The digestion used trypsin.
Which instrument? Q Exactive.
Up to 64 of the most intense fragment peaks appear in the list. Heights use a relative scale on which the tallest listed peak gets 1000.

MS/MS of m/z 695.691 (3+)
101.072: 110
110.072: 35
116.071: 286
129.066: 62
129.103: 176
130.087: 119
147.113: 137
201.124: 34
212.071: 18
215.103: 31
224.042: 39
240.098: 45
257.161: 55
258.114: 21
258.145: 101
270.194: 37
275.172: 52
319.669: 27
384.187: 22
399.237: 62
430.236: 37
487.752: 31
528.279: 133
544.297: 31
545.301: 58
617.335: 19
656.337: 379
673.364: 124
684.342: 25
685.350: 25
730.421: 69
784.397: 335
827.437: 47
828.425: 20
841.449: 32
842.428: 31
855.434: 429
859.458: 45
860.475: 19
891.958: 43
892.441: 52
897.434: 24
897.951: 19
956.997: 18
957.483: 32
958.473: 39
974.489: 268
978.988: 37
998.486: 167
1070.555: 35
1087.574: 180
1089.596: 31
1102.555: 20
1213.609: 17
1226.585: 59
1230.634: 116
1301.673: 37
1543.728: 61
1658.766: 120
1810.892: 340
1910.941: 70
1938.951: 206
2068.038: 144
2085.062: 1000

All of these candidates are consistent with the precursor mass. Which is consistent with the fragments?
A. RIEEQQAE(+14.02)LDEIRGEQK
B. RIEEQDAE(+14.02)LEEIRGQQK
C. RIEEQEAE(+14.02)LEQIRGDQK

(A)
Matching b and y ions: 21 for A, 8 for B and 8 for C.

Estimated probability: 0.90
Interpreted peaks: 101.072 immonium Q | 129.103 y(1)-H2O | 130.087 y(1)-NH3 | 147.113 y(1) | 215.103 int(AE(+14.02)) | 257.161 y(2)-H2O | 258.145 y(2)-NH3 | 270.194 b(2) | 275.172 y(2) | 319.669 b(5)-H2O^2 | 384.187 b(6)-NH3^2 | 399.237 b(3) | 430.236 y(7)^2 | 487.752 y(8)^2 | 528.279 b(4) | 544.297 y(9)^2 | 617.335 y(5) | 656.337 b(5) | 730.421 y(6) | 784.397 b(6) | 827.437 a(7) | 841.449 y(7)-H2O | 842.428 y(7)-NH3 | 855.434 b(7) | 859.458 y(7) | 897.434 b(15)-NH3^2 | 974.489 y(8) | 998.486 b(8) | 1070.555 y(9)-NH3 | 1087.574 y(9) | 1213.609 y(10)-NH3 | 1230.634 y(10) | 1301.673 y(11) | 1810.892 b(15) | 1910.941 y(16)-H2O | 1938.951 b(16) | 2085.062 prec